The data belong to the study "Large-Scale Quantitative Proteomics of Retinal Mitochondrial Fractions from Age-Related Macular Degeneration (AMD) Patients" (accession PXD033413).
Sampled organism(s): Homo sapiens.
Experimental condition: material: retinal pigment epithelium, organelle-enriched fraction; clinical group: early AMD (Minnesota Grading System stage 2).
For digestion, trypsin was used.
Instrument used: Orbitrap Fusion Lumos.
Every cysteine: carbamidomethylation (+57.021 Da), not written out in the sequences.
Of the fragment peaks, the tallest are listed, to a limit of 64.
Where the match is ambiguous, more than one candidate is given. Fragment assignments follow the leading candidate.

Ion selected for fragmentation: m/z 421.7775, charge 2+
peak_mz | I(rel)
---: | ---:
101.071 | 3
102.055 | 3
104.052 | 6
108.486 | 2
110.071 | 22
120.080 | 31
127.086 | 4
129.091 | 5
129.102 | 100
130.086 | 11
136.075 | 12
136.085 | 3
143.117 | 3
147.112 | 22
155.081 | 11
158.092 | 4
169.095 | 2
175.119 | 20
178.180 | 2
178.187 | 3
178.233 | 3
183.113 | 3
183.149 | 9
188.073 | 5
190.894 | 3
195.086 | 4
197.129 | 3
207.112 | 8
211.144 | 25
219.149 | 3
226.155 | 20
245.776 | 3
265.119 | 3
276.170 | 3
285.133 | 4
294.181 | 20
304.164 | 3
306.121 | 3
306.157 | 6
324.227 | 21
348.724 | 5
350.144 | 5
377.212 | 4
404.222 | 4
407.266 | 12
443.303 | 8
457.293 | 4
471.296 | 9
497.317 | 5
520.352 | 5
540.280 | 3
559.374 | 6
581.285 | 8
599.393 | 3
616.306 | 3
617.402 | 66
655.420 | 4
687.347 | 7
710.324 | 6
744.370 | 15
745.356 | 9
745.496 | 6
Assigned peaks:
* 120.080 = imm F
* 129.102 = y1-H2O
* 130.086 = y1-NH3
* 147.112 = y1
* 226.155 = b2
* 276.170 = y2-H2O
* 294.181 = y2
* 324.227 = int PLL
* 348.724 = b6 2+
* 407.266 = y3
* 471.296 = int PLLF
* 520.352 = y4
* 617.402 = y5
* 745.496 = y6
Top candidate: PKPLLFK (prob. 0.99)
Chemical formula: C43H71N9O8
Calculated monoisotopic mass: 841.5426 Da
Error: -2.5 ppm
Cleavages seen: 6 of 6
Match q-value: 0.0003
Protein's organism: Homo sapiens
Measured neutral mass: 841.540 Da